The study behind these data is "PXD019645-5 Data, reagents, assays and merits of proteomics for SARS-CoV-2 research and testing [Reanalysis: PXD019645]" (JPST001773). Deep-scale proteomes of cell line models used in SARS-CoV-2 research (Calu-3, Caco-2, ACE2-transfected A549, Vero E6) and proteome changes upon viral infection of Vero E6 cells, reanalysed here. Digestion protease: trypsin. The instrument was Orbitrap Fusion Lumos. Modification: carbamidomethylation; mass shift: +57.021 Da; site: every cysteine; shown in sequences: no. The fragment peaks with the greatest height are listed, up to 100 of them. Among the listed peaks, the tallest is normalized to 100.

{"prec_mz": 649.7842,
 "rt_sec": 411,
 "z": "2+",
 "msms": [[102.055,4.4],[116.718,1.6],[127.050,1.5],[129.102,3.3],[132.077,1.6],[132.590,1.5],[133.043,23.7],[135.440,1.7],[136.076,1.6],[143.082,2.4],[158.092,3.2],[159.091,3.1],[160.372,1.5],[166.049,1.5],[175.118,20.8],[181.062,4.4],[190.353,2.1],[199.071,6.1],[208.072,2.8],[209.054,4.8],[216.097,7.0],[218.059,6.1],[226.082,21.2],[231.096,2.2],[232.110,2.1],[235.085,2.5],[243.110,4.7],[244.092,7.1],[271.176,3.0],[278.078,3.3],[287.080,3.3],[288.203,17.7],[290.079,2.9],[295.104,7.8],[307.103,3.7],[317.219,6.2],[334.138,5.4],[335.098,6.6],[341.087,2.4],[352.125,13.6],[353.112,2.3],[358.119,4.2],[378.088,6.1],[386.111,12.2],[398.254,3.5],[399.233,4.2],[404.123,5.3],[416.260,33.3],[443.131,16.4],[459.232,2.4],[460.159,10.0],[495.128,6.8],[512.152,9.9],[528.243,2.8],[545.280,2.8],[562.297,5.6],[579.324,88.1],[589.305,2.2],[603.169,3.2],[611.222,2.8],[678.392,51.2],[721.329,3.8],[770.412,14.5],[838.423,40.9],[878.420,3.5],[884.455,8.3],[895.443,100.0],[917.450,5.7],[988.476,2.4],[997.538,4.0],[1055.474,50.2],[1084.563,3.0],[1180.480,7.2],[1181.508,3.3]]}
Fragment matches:
* 175.118 = y(1) +R
* 288.203 = y(2) +L
* 416.260 = y(3) +Q
* 579.324 = y(4) +Y
* 678.392 = y(5) +V
* 838.423 = y(6) +C
* 895.443 = y(7) +G
* 1055.474 = y(8) +C
* 528.243 = y(8)++
* 244.092 = b(2) +EN
* 404.123 = b(3) +C
* 158.092 = y(1)-NH3
* 271.176 = y(2)-NH3
* 399.233 = y(3)-NH3
* 562.297 = y(4)-NH3
* 878.420 = y(7)-NH3
* 226.082 = b(2)-H2O
* 386.111 = b(3)-H2O
* 443.131 = b(4)-H2O
* 603.169 = b(5)-H2O
* 102.055 = a(1)
* 216.097 = a(2)
* 218.059 = CG internal
* 378.088 = CGC internal
* 133.043 = immonium C(cam)
* 136.076 = immonium Y
Leading candidate: ENCGCVYQLR 99%
Mods: only the fixed ones
Monoisotopic mass: 1297.5543 Da
Precursor error: -0.4 ppm
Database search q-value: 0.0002
Order not fixed by the main ion series: E1-N2